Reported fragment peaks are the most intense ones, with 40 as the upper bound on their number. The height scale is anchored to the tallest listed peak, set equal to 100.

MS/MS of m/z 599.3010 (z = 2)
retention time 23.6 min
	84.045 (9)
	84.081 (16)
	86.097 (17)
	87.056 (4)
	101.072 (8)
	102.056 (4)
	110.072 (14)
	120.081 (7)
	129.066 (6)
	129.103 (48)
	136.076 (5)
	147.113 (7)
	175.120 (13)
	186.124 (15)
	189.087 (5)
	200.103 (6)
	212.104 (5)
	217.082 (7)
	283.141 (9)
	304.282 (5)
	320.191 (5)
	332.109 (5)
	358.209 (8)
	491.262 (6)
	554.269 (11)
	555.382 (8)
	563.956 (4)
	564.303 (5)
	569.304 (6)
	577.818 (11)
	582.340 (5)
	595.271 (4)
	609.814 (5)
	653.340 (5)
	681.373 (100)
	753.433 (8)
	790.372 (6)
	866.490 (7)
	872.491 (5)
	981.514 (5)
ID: TDDGKPYVFR (90%)
Modified residues: none | Molecular formula: C54H80N14O17 | Calculated mass: 1196.5826 Da | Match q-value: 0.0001 | Precursor neutral mass: 1196.587 Da | Residues whose order the peaks leave open: T1-D2, G4-K5, P6-F9
Interpreted peaks:
- imm(K-NH3), 84.081
- imm(F), 120.081
- imm(Y), 136.076
- y1, 175.120
- a2, 189.087
- b2, 217.082
- b3, 332.109
- y8^2, 491.262
- y5, 681.373
- y7, 866.490
- y8, 981.514

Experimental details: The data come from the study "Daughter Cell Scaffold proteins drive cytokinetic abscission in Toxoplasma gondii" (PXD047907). The sample comes from Toxoplasma gondii GT1. Sample details: material: tachyzoites. Protein cleavage by trypsin. MS used: Q Exactive.